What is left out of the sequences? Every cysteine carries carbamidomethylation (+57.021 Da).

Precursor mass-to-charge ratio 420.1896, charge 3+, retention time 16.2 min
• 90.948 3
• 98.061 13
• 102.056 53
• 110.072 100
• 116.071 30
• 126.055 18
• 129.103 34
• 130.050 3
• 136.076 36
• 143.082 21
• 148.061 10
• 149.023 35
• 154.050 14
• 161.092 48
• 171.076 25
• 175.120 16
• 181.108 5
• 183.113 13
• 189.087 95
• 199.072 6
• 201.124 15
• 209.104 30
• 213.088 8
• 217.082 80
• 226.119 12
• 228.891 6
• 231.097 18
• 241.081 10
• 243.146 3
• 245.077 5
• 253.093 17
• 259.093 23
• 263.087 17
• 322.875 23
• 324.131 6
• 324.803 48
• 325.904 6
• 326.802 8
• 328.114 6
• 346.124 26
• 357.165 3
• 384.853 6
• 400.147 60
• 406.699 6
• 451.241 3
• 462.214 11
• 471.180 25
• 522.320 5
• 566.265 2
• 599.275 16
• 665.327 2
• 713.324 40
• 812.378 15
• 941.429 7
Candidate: TSEEVNKAHDE, very high, 99%
Modifications: none
Formula: C50H79N15O23
Explained intensity: 67%
Bonds covered: 9 of 10
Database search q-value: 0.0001
Source protein: Signal peptide peptidase (SPP, O81062)
Protein's organism: Arabidopsis thaliana
Measured neutral mass: 1257.547 Da
Residues whose order the peaks leave open: T1-S2
Identified fragments:
• 90.948 3 (n/a)
• 98.061 13 (n/a)
• 102.056 53 (immonium E)
• 110.072 100 (immonium H)
• 116.071 30 (n/a)
• 126.055 18 (n/a)
• 129.103 34 (n/a)
• 130.050 3 (y(1)-H2O)
• 136.076 36 (n/a)
• 143.082 21 (n/a)
• 148.061 10 (y(1))
• 149.023 35 (n/a)
• 154.050 14 (n/a)
• 161.092 48 (a(2))
• 171.076 25 (b(2)-H2O)
• 175.120 16 (n/a)
• 181.108 5 (internal AH-CO)
• 183.113 13 (n/a)
• 189.087 95 (b(2))
• 199.072 6 (internal SE-H2O)
• 201.124 15 (n/a)
• 209.104 30 (internal AH)
• 213.088 8 (n/a)
• 217.082 80 (internal SE)
• 226.119 12 (n/a)
• 228.891 6 (n/a)
• 231.097 18 (internal EE-CO)
• 241.081 10 (internal EE-H2O)
• 243.146 3 (internal NK)
• 245.077 5 (y(2)-H2O)
• 253.093 17 (internal HD)
• 259.093 23 (internal EE)
• 263.087 17 (y(2))
• 322.875 23 (n/a)
• 324.131 6 (internal AHD)
• 324.803 48 (n/a)
• 325.904 6 (n/a)
• 326.802 8 (n/a)
• 328.114 6 (internal SEE-H2O)
• 346.124 26 (internal SEE)
• 357.165 3 (y(6)++)
• 384.853 6 (n/a)
• 400.147 60 (y(3))
• 406.699 6 (y(7)++)
• 451.241 3 (internal NKAH)
• 462.214 11 (y(8)-H2O++)
• 471.180 25 (y(4))
• 522.320 5 (n/a)
• 566.265 2 (n/a)
• 599.275 16 (y(5))
• 665.327 2 (n/a)
• 713.324 40 (y(6))
• 812.378 15 (y(7))
• 941.429 7 (y(8))

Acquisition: Origin (species): Arabidopsis thaliana. Sample conditions: strain: Col-0; material: roots; treatment: naphthyl acetic acid; dose: 5 µM; time: 3 days after treatment (17 days growth); medium: 0.3x Murashige and Skoog, 1% sucrose, liquid; extract: anti-GFP co-immunoprecipitation of crosslinked microsomes. Proteolysis: trypsin. The instrument used was Q Exactive.